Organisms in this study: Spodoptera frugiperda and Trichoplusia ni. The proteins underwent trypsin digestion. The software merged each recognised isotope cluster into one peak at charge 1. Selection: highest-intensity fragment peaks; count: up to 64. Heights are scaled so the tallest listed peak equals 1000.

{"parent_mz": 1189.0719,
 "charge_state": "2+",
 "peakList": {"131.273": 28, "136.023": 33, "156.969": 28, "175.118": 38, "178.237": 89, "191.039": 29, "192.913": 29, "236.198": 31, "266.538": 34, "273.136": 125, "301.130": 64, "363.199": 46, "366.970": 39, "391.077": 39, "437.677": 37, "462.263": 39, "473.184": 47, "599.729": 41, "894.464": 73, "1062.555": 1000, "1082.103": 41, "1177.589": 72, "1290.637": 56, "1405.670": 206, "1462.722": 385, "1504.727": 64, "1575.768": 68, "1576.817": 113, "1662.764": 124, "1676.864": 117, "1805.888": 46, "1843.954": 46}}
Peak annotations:
- y1, 175.12
- a2, 273.14
- b2, 301.13
- y3, 363.20
- y4, 462.26
- b4, 473.18
- y8, 894.46
- y10, 1062.56
- y11, 1177.59
- y13, 1405.67
- y14, 1462.72
- y16, 1676.86
- y17, 1805.89
Best candidate: NWGDVETLGN(deam)LDPAGEFVVSTR, 95%
Chemical formula: C104H157N27O37 | Precursor mass error: +2.5 ppm | Intensity explained: 70% | Observed mass: 2376.129 Da | Order not shown by the fragments: N1-W2, G3-D4, T7-L8, N10-L11, P13-A14, G15-V18, S20-T21